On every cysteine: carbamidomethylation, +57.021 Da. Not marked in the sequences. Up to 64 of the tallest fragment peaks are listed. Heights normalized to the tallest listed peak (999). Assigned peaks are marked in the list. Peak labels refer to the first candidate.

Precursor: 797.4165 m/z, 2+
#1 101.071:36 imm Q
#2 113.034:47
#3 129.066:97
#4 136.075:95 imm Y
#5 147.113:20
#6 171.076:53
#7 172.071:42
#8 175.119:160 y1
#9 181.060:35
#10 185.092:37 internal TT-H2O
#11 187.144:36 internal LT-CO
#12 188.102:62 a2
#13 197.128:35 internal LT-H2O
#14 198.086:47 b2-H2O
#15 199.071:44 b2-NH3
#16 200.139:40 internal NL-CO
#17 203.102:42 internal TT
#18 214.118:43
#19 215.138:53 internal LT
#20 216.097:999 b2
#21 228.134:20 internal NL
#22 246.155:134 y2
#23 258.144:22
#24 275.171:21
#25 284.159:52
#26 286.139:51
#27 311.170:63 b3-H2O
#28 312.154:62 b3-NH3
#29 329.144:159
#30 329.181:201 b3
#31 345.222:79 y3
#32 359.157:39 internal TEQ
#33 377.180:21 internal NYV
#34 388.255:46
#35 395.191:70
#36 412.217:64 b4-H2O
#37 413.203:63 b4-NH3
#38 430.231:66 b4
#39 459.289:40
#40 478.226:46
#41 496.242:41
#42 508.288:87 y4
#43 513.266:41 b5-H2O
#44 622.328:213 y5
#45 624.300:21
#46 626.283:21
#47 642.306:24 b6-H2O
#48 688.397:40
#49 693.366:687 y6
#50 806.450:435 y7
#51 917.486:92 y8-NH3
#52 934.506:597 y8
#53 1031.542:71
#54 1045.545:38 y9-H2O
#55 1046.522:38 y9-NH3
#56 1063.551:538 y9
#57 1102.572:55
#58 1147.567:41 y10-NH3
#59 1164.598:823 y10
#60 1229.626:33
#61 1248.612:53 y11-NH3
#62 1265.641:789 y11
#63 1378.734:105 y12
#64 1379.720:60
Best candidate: TNLTTEQIANYVAR (0.99)
Mods: none
Formula: C68H112N20O24
Calculated mass: 1592.8158 Da
Mass error: +1.6 ppm
Cleavages seen: 12 of 13
Neutral mass: 1592.818 Da
Order not fixed by the main ion series: T1-N2

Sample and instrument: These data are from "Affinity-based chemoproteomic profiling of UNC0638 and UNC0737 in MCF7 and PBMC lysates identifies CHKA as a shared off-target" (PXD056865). This sample is of Homo sapiens origin. Sample details: strain: peripheral blood mononuclear cells; material: whole cell lysate; extract: affinity pull-down on immobilised UNC0965 (biotinylated UNC0638). The protease used was trypsin. MS used: Q Exactive. Fragments with a clear isotope pattern were recalculated as singly charged ions.